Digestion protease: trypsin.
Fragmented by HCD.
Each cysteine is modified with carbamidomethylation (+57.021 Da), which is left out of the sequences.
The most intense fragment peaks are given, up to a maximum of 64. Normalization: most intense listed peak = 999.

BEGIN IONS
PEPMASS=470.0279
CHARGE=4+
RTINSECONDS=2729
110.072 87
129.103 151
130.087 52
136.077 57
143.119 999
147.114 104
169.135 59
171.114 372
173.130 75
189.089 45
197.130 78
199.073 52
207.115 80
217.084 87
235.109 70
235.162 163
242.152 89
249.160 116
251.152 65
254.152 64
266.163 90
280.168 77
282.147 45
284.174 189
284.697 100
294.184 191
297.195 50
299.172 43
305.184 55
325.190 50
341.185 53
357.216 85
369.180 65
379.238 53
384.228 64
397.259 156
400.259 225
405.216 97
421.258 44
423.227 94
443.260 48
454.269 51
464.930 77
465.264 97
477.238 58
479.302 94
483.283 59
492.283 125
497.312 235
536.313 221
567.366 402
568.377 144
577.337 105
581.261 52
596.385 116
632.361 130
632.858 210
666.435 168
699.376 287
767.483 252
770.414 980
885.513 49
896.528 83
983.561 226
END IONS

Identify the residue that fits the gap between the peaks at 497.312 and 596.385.
Peak-to-peak difference 99.073; matches valine (V), residue mass 99.068.

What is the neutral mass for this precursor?
1876.082 Da, obtained as 4 × (m/z − 1.00728).

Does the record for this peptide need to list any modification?
Negative.

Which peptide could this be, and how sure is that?
1. AKSLPVQGLSETVGILHK | very high

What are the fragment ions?
m/z 147.114: y(1) +K
m/z 284.174: y(2) +H
m/z 397.259: y(3) +L
m/z 567.366: y(5) +GI
m/z 666.435: y(6) +V
m/z 767.483: y(7) +T
m/z 896.528: y(8) +E
m/z 983.561: y(9) +S
m/z 492.283: y(9)^2
m/z 577.337: y(11)^2 +GL
m/z 400.259: b(4)
m/z 497.312: b(5) +P
m/z 249.160: b(5)^2
m/z 596.385: b(6) +V
m/z 129.103: y(1)-18
m/z 130.087: y(1)-17
m/z 266.163: y(2)-18
m/z 483.283: y(9)-18^2
m/z 632.361: y(12)-18^2
m/z 632.858: y(12)-17^2
m/z 479.302: b(5)-18
m/z 299.172: int QGL
m/z 325.190: int PVQ
m/z 421.258: int GILH
m/z 110.072: immonium H